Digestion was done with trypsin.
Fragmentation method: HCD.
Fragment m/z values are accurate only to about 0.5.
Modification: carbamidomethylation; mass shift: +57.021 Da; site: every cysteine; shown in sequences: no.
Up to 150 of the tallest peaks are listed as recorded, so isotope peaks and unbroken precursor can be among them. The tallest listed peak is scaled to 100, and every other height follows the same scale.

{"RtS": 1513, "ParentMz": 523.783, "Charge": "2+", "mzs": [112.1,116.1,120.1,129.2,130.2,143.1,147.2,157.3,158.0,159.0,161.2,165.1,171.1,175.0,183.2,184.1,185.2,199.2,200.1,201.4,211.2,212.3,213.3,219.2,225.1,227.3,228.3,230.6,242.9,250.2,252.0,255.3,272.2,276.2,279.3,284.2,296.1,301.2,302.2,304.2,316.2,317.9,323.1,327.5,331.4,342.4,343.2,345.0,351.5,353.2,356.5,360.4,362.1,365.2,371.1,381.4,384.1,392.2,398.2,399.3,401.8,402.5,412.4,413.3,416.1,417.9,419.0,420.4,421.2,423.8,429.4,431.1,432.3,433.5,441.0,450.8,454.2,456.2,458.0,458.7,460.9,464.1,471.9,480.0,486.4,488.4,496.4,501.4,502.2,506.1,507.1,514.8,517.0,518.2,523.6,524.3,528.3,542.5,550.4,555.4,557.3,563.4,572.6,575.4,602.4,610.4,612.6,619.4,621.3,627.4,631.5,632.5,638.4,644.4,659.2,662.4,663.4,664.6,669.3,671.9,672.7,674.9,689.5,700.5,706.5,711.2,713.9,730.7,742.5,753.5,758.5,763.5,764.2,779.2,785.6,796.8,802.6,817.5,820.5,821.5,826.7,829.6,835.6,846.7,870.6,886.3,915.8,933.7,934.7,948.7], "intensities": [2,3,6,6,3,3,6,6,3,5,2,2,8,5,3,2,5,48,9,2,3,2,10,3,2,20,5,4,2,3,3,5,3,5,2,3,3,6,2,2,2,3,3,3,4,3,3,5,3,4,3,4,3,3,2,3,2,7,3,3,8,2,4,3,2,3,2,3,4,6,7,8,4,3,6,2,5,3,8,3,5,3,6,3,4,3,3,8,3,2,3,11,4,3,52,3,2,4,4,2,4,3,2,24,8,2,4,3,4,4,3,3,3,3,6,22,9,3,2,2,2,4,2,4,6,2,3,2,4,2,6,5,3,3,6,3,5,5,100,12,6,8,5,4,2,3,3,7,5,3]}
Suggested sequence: LLGTSGSAGQR
Estimated probability: 0.99
Mods: none; Calculated monoisotopic mass: 1045.5516 Da; Bonds covered: 4 of 10; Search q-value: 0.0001; Residues whose order the peaks leave open: G6-R11
Ions assigned: 820.5: y9, 199.2: a2, 575.4: y6, 662.4: y7, 227.3: b2, 821.5: y9 isotope, 514.8: p-H2O++, 663.4: y7 isotope, 763.5: y8, 557.3: y6-H2O